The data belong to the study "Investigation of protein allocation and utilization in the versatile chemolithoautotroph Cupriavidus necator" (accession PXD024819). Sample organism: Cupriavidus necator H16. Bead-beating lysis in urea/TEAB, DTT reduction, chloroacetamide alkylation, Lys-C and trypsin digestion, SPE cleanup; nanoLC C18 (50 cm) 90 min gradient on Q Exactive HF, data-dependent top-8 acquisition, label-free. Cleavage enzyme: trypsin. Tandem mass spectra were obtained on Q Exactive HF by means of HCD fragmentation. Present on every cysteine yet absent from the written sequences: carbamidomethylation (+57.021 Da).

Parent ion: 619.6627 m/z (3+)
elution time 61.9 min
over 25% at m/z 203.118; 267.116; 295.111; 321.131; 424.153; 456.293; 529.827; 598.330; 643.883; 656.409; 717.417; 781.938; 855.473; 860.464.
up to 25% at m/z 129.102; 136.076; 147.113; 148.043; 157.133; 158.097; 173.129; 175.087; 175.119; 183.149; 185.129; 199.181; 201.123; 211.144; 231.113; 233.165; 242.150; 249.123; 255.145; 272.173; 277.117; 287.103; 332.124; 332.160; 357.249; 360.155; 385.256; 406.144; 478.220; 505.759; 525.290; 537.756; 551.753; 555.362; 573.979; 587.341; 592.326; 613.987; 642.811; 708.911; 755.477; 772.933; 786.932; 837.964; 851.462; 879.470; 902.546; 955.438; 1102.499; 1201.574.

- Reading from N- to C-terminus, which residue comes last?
  R (arginine).

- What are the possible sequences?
  M(ox)FEFLDRFVTVALPR (confident, 99%)

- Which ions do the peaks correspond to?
  int. AL-CO (157.13); int. VT-CO (173.13); y1 (175.12); int. LP-CO (183.15); int. AL (185.13); int. VT (201.12); int. LP (211.14); b2-CH4SO (231.11); int. FE-CO (249.12); y2-NH3 (255.15); a2 (267.12); y2 (272.17); int. FE (277.12); b2 (295.11); b3-CH4SO (360.16); y3 (385.26); b3-H2O (406.14); b3 (424.15); y4 (456.29); b7++ (478.22); y9++ (529.83); b8++ (551.75); y5 (555.36); y10++ (587.34); prec-CH4SO+++ (598.33); prec-NH3+++ (613.99); b10-H2O++ (642.81); y11++ (643.88); y6 (656.41); y12-NH3++ (708.91); y12++ (717.42); y7 (755.48); y13-H2O++ (772.93); y13++ (781.94); y14++ (855.47); y8 (902.55); b7 (955.44); b8 (1102.50); b9 (1201.57)

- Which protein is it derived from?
  Large ribosomal subunit protein uL5 (rplE, Q0K631), residues 97 to 111.

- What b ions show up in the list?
  b2, b3, b7, b8 and b9.

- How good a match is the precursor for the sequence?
  The error is +0.4 ppm relative to the theoretical m/z of 619.6624.

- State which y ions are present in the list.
  y1, y2, y3, y4, y5, y6, y7, y8, y9, y10, y11, y12, y13 and y14.